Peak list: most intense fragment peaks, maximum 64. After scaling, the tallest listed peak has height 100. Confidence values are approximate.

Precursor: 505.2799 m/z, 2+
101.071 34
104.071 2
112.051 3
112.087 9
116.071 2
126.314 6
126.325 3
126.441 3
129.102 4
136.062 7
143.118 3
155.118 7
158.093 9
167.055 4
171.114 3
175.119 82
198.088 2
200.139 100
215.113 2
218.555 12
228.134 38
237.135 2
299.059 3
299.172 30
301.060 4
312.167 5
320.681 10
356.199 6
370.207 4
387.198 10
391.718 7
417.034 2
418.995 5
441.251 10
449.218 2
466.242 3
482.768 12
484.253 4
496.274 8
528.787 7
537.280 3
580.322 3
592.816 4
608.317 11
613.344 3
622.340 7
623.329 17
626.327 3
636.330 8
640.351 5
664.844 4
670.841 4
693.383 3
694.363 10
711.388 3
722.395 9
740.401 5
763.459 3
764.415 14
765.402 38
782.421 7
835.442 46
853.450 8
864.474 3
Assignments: y(1) +R = 175.12 | y(3) +PD = 387.20 | y(5) +PR = 640.35 | y(5)++ = 320.68 | y(6) +A = 711.39 | y(6)++ = 356.20 | y(7) +A = 782.42 | y(7)++ = 391.72 | y(8)++ +V = 441.25 | b(2) +[+57.0215]-AV = 228.13 | b(3) +A = 299.17 | b(4) +A = 370.21 | b(8) = 835.44 | y(1)-NH3 = 158.09 | y(5)-H2O = 622.34 | y(5)-NH3 = 623.33 | y(5)-NH3++ = 312.17 | y(6)-H2O = 693.38 | y(6)-NH3 = 694.36 | y(7)-H2O = 764.42 | y(7)-NH3 = 765.40 | y(8)-NH3 = 864.47 | a(1) = 101.07 | a(2) = 200.14 | parent-H2O++ = 496.27 | internal VA-CO = 143.12 | internal VA = 171.11 | internal PRPD = 466.24 | immonium R-NH3 = 112.09
Likeliest peptide: [+57.0215]-AVAAPRPDR
Estimated probability: 85%
Modifications: carbamidomethylation on the N-terminus
Elemental formula: C42H72N16O13
Calculated mass: 1008.5465 Da
Precursor error: -1.2 ppm
Explained intensity: 76%
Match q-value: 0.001
Observed mass: 1008.545 Da
Residues the ladder does not order: P5-R6, P7-D8

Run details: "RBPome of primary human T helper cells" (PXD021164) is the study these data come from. Species sampled: Homo sapiens. Sample conditions: material: CD4+ T helper cells (TH0 culture); treatment: UV crosslinking; extract: oligo-dT RNA interactome capture eluate, RNase treated. Proteins were subjected to digestion with trypsin. Data were collected with HCD fragmentation on Q Exactive HF.